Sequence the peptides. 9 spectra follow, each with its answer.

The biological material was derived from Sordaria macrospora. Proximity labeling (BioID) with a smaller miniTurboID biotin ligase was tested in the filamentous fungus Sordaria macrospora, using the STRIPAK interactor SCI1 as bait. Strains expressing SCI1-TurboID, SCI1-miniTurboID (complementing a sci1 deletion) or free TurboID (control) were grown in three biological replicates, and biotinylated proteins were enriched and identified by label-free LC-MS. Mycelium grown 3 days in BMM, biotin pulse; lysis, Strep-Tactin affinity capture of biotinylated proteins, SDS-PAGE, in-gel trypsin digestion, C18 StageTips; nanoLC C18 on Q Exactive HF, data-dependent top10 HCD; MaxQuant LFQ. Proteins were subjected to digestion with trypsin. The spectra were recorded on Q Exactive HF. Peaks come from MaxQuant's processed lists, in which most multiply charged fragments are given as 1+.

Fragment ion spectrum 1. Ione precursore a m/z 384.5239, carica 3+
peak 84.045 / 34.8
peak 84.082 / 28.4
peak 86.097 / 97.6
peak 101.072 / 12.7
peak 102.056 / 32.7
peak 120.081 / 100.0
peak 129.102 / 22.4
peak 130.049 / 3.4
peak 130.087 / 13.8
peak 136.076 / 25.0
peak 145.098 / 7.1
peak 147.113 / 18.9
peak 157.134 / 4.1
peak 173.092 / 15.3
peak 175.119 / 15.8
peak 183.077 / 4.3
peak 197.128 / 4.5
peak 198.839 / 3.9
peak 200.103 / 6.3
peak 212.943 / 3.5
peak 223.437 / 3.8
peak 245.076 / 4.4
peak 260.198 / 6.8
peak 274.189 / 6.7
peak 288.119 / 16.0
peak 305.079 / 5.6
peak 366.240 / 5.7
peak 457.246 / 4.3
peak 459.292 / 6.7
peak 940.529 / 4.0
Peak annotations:
immonium E-18 84.045
immonium K-17 84.082
immonium L/I 86.097
immonium Q 101.072
immonium E 102.056
immonium F 120.081
y1-18 129.102
y1-17 130.087
a2 145.098
y1 147.113
b2 173.092
internal-AQ 200.103
internal-DE 245.076
y2 260.198
b3 288.119
y4 459.292
Candidates:
  TADEFEAQLK, probability 0.99

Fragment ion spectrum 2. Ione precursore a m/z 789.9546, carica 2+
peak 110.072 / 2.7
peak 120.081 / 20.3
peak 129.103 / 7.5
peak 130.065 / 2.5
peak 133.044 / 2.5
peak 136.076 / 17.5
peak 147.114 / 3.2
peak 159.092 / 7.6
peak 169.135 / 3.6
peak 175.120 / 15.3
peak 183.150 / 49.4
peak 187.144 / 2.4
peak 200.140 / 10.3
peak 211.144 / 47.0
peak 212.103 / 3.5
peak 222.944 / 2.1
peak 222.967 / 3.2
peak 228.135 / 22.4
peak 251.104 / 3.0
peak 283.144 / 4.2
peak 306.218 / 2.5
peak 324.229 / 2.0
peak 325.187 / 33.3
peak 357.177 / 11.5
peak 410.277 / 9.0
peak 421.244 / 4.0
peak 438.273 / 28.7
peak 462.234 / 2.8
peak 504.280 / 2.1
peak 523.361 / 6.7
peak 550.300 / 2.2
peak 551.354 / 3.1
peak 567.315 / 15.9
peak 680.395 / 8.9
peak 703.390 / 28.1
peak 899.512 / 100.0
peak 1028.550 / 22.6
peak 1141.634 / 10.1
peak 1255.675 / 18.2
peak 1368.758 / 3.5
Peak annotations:
immonium F 120.081
y1 175.120
a2 183.150
internal-IN-28 200.140
b2 211.144
internal-IN 228.135
b3-18 306.218
b3 324.229
internal-PIN 325.187
internal-NLE 357.177
a4 410.277
b4-17 421.244
b4 438.273
a5 523.361
b5 551.354
internal-PINLE 567.315
b6 680.395
y6 703.390
y8 899.512
y9 1028.550
y10 1141.634
y11 1255.675
y12 1368.758
Candidates:
  IPINLEPVPGFNLR, probability 0.99

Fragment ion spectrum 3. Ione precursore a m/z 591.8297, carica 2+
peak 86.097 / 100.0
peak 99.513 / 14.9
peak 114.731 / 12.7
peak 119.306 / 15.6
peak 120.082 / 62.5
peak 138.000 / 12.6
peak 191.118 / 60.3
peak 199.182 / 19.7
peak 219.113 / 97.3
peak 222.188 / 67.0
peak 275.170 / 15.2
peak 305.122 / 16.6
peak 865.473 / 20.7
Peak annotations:
immonium L/I 86.097
immonium F 120.082
a2 191.118
b2 219.113
y3 275.170
y9 865.473
Candidates:
  FAVPPPIADAGK, probability 0.90

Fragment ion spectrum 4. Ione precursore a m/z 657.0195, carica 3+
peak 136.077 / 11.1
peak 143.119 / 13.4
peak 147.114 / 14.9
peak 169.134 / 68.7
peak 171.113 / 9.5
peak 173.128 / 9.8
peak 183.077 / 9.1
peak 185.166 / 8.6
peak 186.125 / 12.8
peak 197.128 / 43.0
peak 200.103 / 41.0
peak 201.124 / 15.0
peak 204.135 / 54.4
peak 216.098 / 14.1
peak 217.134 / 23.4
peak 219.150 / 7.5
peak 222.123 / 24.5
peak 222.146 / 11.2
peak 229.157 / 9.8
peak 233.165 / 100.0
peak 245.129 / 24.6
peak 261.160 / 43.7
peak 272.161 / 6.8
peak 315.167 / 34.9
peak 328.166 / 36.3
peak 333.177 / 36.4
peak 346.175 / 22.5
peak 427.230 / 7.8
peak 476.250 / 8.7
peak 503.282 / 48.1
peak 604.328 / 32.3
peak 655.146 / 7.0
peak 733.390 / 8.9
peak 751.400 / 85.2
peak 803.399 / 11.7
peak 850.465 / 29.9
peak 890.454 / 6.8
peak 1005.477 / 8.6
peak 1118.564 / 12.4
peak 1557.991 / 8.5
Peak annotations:
internal-VA-28 143.119
y1 147.114
internal-VA 171.113
internal-LS-28 173.128
y2-18 186.125
internal-AQ 200.103
internal-LS 201.124
y2 204.135
internal-SQ 216.098
internal-PF-28 217.134
a2 233.165
internal-PF 245.129
b2 261.160
internal-TVA 272.161
y3-18 315.167
internal-PFT-18 328.166
y3 333.177
internal-PFT 346.175
b4 476.250
y5 503.282
y6 604.328
y7-18 733.390
y7 751.400
y8 850.465
Candidates:
  FLSQPFTVAQVFTGIEGK, probability 0.99

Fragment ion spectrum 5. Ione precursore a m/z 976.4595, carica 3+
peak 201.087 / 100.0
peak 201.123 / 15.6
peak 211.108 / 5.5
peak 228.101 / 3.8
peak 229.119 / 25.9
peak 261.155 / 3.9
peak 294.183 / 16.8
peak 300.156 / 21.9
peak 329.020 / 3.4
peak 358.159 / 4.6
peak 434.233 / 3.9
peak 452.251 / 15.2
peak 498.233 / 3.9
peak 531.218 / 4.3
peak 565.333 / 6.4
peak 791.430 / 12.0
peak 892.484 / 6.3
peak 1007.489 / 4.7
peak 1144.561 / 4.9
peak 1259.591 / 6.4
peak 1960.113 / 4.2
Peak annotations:
b2 201.087
internal-EV-28 201.123
internal-EV-18 211.108
internal-EV 229.119
y2 294.183
b3 300.156
internal-EVE 358.159
y4 452.251
y5 565.333
y7 791.430
y8 892.484
y10 1144.561
y11 1259.591
Candidates:
  AEVEGTSGYGTFDQLIDHDTPELGTFK, probability 0.90

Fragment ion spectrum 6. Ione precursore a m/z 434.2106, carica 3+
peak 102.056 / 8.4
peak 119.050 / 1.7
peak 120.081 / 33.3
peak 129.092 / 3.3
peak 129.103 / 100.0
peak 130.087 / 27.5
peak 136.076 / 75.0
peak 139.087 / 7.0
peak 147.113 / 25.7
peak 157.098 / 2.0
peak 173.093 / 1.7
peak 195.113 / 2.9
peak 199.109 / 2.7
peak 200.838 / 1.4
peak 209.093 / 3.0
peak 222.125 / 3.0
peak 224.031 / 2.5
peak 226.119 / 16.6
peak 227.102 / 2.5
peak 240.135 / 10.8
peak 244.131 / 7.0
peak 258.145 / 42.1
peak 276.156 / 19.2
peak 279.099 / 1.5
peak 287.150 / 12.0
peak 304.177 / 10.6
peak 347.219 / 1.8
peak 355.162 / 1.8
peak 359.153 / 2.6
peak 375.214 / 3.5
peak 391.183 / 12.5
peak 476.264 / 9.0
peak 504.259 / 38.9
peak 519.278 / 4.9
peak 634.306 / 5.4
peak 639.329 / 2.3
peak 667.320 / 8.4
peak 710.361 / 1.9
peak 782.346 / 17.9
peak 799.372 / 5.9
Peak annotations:
immonium E 102.056
immonium F 120.081
y1-18 129.103
y1-17 130.087
immonium Y 136.076
y1 147.113
internal-DK 244.131
y2-18 258.145
y2 276.156
internal-YD 279.099
b2-17 287.150
b2 304.177
a3 347.219
b3 375.214
y3 391.183
a4 476.264
b4 504.259
y4 519.278
y5 634.306
a5 639.329
b5 667.320
b6 782.346
Candidates:
  FRAEYDKDEK, probability 0.99

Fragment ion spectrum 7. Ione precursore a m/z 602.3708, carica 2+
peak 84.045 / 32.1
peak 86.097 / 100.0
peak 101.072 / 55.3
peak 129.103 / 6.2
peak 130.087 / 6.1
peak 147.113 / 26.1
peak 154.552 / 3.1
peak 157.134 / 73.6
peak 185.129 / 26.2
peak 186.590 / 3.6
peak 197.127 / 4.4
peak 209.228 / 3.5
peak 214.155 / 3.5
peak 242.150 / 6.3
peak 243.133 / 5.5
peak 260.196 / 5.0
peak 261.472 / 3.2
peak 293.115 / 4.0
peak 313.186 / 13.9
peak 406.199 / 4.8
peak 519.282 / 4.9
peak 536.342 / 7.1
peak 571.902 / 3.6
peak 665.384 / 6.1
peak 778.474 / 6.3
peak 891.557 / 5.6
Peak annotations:
immonium E-18 84.045
immonium L/I 86.097
immonium Q 101.072
y1-18 129.103
y1-17 130.087
y1 147.113
a2 157.134
b2 185.129
internal-LQ-28 214.155
internal-LQ 242.150
internal-LE 243.133
y2 260.196
internal-EY 293.115
b3 313.186
internal-LEY 406.199
internal-LLEY 519.282
y4 536.342
y5 665.384
y6 778.474
y7 891.557
Candidates:
  ALQLLEYLIK, probability 0.99

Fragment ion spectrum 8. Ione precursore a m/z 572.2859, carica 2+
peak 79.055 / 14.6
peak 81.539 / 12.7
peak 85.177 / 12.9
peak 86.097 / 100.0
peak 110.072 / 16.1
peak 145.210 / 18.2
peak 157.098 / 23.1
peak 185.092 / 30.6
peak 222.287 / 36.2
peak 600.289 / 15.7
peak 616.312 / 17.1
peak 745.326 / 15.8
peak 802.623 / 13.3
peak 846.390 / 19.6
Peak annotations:
immonium L/I 86.097
a2 157.098
b2 185.092
y6 616.312
y8 846.390
Candidates:
  SPITEGAESPR, probability 0.90

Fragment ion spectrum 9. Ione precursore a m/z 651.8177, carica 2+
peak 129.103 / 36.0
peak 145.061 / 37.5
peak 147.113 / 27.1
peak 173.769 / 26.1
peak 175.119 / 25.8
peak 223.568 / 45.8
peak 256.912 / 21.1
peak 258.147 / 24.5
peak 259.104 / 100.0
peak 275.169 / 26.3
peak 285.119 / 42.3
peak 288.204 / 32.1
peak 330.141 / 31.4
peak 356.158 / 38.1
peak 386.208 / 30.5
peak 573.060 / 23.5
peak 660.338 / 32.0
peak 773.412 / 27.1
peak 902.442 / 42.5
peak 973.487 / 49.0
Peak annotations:
y1-18 129.103
b2 145.061
y1 147.113
y2-17 258.147
b3 259.104
y2 275.169
b4 330.141
y3-18 386.208
y6 660.338
y7 773.412
y8 902.442
y9 973.487
Candidates:
  SGNAAELNAAEQK, probability 0.99